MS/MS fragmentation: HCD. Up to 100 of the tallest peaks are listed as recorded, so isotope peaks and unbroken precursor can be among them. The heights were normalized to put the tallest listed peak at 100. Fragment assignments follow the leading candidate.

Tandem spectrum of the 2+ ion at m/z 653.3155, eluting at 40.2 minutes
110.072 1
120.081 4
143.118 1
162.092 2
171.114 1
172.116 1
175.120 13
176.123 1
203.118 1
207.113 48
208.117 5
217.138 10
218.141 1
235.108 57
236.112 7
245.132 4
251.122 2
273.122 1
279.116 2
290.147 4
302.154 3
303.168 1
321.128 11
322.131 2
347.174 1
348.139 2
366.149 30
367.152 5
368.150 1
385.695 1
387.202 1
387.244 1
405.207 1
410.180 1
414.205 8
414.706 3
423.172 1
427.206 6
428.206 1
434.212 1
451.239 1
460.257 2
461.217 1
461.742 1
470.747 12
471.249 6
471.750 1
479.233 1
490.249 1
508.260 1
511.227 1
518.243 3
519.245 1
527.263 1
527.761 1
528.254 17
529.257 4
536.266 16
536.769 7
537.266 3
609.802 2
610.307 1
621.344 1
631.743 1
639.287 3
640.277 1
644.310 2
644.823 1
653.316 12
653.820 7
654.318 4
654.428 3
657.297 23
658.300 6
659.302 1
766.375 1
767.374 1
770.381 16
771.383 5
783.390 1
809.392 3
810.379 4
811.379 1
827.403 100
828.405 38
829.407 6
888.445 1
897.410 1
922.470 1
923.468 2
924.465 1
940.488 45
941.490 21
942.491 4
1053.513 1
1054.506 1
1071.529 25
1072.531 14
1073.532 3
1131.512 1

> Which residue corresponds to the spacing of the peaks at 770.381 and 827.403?
A gap of 57.022 fits glycine (G), residue mass 57.021.

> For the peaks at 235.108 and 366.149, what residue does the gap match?
Gap: 131.041 | Match: methionine (M) | Residue mass: 131.040

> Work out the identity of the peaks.
110.07 (imm H); 120.08 (imm F); 143.12 (int LG-CO); 171.11 (int LG); 175.12 (y1); 176.12 (y1 isotope); 207.11 (a2); 208.12 (a2 isotope); 217.14 (int ML-CO); 218.14 (int ML-CO isotope); 235.11 (b2); 236.11 (b2 isotope); 245.13 (int ML); 251.12 (int FM-CO); 273.12 (y2-NH3); 279.12 (int FM); 290.15 (y2); 302.15 (int MLG); 348.14 (b3-H2O); 366.15 (b3); 367.15 (b3 isotope); 385.70 (y6++); 410.18 (y3-NH3); 414.21 (y7++); 414.71 (y7++ isotope); 427.21 (y3); 428.21 (y3 isotope); 451.24 (a4); 461.74 (y8-H2O++); 470.75 (y8++); 471.25 (y8++ isotope); 471.75 (y8++ 2nd isotope); 479.23 (b4); 511.23 (y4-NH3); 518.24 (b5-H2O); 519.25 (b5-H2O isotope); 527.26 (y9-H2O++); 527.76 (y9-H2O++ isotope); 528.25 (y4); 529.26 (y4 isotope); 536.27 (y9++); 536.77 (y9++ isotope); 537.27 (y9++ 2nd isotope); 609.80 (y10++); 610.31 (y10++ isotope); 639.29 (y5-H2O); 644.31 (prec-H2O++); 653.32 (prec++); 653.82 (prec++ isotope); 654.32 (prec++ 2nd isotope); 657.30 (y5); 658.30 (y5 isotope); 659.30 (y5 2nd isotope); 770.38 (y6); 771.38 (y6 isotope); 809.39 (y7-H2O); 810.38 (y7-NH3); 811.38 (y7-NH3 isotope); 827.40 (y7); 828.41 (y7 isotope); 829.41 (y7 2nd isotope); 922.47 (y8-H2O); 923.47 (y8-NH3); 924.47 (y8-NH3 isotope); 940.49 (y8); 941.49 (y8 isotope); 942.49 (y8 2nd isotope); 1053.51 (y9-H2O); 1054.51 (y9-NH3); 1071.53 (y9); 1072.53 (y9 isotope); 1073.53 (y9 2nd isotope); 1131.51 (b10)

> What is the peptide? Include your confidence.
SFMLGLETHDR, 0.99